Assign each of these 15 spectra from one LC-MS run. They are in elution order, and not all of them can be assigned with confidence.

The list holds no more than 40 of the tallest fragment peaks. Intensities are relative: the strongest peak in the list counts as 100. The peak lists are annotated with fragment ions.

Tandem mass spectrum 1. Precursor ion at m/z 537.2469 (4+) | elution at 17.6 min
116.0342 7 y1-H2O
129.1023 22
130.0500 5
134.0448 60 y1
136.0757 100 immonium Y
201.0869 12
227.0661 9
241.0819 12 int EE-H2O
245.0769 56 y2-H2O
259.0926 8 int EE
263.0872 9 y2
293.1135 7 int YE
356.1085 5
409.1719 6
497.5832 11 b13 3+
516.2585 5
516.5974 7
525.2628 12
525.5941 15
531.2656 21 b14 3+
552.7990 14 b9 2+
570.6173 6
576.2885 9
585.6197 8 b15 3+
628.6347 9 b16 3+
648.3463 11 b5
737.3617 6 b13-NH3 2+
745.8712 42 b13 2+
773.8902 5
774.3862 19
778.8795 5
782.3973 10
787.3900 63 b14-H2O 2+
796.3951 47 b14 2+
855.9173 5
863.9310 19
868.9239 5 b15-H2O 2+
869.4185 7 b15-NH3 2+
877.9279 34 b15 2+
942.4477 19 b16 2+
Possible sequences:
* KFRTDKGRDPSSDTYEED (probable, 90%)
Calculated mass: 2144.9611 Da; Error: -1.2 ppm; Intensity explained: 76%

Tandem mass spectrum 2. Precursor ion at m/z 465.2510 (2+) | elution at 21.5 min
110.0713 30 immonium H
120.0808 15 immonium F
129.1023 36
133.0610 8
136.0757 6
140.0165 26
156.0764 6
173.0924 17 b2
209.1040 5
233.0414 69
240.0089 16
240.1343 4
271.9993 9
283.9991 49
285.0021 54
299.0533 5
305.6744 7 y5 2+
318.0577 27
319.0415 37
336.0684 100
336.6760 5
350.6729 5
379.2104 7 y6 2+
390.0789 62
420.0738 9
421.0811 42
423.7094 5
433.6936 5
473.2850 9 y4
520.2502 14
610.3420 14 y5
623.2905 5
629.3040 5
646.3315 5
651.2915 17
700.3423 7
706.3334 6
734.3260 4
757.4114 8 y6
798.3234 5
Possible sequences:
* ATFHQRGI (uncertain, 60%)

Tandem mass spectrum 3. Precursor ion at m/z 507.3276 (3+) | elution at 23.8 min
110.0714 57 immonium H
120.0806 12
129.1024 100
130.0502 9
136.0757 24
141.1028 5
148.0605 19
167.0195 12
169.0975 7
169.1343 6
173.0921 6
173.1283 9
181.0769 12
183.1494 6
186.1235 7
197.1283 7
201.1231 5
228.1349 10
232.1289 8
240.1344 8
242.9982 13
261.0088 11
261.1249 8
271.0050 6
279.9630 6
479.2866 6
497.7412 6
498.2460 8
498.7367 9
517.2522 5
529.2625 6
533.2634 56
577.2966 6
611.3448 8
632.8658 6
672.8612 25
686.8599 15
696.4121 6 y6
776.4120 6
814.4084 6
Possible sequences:
* KVLQKKVLIVHTN (uncertain, 60%)

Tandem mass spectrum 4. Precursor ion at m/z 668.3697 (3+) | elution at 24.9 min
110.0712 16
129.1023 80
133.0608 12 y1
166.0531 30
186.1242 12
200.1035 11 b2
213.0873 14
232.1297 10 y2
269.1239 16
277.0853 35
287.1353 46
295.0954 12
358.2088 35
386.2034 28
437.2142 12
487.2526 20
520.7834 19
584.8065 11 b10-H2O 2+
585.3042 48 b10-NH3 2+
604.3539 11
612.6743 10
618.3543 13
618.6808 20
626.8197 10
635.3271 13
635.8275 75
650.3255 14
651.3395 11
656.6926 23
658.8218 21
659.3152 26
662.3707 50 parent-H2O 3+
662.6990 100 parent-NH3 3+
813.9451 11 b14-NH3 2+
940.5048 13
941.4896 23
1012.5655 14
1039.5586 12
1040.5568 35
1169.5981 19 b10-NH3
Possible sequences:
* QAMKDKIKENSEKIKVN (uncertain, 60%)

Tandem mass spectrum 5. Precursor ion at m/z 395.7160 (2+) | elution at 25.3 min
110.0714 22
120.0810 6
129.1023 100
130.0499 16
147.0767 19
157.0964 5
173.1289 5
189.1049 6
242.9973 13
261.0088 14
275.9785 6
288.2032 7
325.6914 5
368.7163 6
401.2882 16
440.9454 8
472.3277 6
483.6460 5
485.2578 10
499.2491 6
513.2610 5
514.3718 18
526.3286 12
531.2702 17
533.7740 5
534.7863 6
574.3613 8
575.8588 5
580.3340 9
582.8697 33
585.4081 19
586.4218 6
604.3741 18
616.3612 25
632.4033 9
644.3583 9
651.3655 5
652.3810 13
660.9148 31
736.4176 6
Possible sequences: unidentified

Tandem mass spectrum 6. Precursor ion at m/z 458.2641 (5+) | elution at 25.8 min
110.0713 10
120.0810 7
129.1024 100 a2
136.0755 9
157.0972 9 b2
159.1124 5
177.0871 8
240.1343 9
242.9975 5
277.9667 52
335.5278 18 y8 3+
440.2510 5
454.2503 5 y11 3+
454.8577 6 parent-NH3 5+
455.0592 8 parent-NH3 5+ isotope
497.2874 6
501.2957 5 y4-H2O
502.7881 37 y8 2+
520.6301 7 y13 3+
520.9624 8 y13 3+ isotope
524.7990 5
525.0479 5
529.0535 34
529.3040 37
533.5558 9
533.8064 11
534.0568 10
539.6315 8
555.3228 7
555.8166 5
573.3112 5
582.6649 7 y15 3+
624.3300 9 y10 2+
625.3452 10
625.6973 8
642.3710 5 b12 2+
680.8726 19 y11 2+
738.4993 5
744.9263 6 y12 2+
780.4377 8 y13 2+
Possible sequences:
* GVEKKSVAKLQDERTVRKIC (probable, 90%)
Calculated mass: 2286.2842 Da; Error: -0.0 ppm; Intensity explained: 48%

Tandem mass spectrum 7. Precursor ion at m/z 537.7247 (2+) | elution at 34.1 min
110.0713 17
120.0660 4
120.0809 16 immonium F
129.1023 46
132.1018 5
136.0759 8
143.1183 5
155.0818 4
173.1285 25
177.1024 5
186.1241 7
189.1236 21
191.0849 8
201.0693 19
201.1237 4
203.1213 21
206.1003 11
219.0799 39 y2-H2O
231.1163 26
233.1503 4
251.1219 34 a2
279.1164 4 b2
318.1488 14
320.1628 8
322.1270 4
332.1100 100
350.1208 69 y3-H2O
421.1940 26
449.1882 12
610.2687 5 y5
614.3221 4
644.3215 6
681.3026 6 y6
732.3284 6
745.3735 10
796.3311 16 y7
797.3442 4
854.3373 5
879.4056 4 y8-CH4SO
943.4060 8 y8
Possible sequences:
* MFDAKNMM[Oxidation]A (uncertain, 55%)
* MFDAKNM[Oxidation]MA (outside chance, 35%)
The doubt is over which residue is modified.

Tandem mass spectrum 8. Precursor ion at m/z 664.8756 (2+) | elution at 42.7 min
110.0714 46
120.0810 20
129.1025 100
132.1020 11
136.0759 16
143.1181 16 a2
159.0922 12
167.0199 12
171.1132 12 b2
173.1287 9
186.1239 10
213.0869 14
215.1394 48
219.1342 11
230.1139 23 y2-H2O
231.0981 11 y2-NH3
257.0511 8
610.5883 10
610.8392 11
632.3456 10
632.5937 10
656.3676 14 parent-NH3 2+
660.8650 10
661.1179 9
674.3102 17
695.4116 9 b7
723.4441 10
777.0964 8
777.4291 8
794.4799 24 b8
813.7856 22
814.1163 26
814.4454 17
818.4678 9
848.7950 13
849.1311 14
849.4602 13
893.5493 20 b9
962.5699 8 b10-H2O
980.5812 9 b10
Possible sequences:
* AVEGPKLVVSTQT (probable, 90%)
Calculated mass: 1327.7347 Da; Error: +1.4 ppm; Intensity explained: 22%

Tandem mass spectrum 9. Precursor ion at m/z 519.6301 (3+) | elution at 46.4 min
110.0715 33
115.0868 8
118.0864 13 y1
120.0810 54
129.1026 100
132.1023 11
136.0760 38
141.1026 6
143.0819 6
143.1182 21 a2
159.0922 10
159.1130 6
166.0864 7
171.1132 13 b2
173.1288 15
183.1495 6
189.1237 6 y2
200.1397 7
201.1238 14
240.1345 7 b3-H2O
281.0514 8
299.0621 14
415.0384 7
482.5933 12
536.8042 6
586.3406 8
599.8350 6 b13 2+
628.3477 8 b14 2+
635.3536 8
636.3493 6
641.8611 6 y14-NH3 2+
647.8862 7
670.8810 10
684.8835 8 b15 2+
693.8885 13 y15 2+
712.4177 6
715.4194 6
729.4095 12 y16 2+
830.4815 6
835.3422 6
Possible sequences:
* VASGGTAKALRDAGLAV (probable, 90%)
Calculated mass: 1555.8682 Da; Error: +0.2 ppm; Intensity explained: 21%

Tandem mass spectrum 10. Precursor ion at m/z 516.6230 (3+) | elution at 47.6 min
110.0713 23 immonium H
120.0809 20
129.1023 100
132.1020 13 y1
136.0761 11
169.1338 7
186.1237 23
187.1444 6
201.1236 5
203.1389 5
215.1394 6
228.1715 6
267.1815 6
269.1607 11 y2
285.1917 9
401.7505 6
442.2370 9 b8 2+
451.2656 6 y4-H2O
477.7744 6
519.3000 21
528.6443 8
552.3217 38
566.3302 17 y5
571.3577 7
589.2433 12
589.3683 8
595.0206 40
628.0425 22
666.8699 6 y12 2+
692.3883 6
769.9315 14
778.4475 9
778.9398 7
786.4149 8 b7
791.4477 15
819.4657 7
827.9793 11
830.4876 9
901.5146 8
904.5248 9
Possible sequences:
* SKDVREAPVPSLHL (probable, 90%)
Calculated mass: 1546.8467 Da; Error: +0.3 ppm; Intensity explained: 17%

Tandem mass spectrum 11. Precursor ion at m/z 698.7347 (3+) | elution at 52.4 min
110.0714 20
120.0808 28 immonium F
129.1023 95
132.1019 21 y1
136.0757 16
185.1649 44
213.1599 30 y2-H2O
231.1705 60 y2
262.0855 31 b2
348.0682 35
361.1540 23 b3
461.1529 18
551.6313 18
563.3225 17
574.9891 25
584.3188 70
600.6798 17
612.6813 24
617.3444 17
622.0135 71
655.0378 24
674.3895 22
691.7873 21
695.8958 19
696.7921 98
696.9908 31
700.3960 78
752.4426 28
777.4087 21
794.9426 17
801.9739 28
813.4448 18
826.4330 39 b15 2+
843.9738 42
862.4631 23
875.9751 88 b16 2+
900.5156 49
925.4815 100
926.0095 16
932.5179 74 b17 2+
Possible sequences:
* M[Oxidation]NVGKARGFFKKGDVVIVL (probable, 90%)
Calculated mass: 2093.1820 Da; Error: +0.2 ppm; Intensity explained: 26%

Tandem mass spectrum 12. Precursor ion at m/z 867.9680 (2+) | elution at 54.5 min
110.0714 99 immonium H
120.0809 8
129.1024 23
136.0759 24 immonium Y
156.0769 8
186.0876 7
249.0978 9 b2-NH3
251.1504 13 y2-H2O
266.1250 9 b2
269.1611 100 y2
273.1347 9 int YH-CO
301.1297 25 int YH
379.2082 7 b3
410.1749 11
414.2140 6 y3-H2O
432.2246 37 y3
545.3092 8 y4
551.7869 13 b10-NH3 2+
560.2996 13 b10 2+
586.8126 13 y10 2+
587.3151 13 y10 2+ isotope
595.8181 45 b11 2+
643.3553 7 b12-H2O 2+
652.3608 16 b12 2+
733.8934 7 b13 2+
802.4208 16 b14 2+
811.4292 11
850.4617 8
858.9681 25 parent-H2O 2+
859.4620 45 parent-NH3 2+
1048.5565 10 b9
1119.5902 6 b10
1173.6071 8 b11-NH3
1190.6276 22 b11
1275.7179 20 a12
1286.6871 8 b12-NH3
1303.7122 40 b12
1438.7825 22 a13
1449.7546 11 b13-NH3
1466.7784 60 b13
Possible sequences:
* QHLIAREAEAAIYHL (secure, 99%)
Calculated mass: 1733.9213 Da; Error: +0.1 ppm; Intensity explained: 91%

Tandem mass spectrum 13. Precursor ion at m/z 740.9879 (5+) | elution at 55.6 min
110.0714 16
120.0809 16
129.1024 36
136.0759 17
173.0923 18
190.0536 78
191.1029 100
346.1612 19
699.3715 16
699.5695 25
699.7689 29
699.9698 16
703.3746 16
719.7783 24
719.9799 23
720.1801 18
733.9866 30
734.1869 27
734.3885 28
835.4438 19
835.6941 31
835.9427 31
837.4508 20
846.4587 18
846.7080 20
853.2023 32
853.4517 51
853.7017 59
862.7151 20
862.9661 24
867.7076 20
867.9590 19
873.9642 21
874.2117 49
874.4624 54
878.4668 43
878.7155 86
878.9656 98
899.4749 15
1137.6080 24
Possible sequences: not identified

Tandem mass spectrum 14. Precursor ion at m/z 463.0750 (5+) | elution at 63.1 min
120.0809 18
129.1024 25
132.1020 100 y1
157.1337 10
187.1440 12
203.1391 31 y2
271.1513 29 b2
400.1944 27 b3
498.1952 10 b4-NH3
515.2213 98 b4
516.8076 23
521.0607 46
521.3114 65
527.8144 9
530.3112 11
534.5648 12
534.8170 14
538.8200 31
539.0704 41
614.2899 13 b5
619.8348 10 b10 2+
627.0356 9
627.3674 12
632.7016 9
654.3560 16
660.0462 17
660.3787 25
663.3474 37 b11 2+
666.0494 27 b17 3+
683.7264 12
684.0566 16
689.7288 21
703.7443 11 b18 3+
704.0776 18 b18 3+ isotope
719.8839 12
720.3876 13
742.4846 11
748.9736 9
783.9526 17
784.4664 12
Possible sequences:
* RNEDVQLRLNSIKKLSTIAL (secure, 99%)
Calculated mass: 2310.3383 Da; Error: +0.1 ppm; Intensity explained: 44%

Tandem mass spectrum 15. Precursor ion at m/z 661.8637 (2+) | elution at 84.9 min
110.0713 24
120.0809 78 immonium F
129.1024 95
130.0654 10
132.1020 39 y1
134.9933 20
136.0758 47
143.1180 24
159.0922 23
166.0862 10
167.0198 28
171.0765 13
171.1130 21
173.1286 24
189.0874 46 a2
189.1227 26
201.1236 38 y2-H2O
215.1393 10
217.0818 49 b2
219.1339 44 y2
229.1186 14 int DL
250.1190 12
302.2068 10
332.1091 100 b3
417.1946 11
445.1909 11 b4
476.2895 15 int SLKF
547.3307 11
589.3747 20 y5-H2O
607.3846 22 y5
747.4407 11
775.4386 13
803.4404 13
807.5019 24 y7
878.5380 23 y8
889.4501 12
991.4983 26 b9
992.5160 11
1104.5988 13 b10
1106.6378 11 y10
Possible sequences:
* SEDLASLKFLSL (secure, 99%)
Calculated mass: 1321.7129 Da; Error: -0.1 ppm; Intensity explained: 54%

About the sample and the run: Species in the dataset: Escherichia coli and Homo sapiens. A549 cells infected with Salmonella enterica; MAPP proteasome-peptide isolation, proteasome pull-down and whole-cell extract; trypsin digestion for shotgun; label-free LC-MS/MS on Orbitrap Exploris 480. Conditions of this sample: strain: A549; material: cells. Enzyme field: none; sample not digested. Peptides were fragmented with HCD and the spectra were recorded on Orbitrap Exploris 480.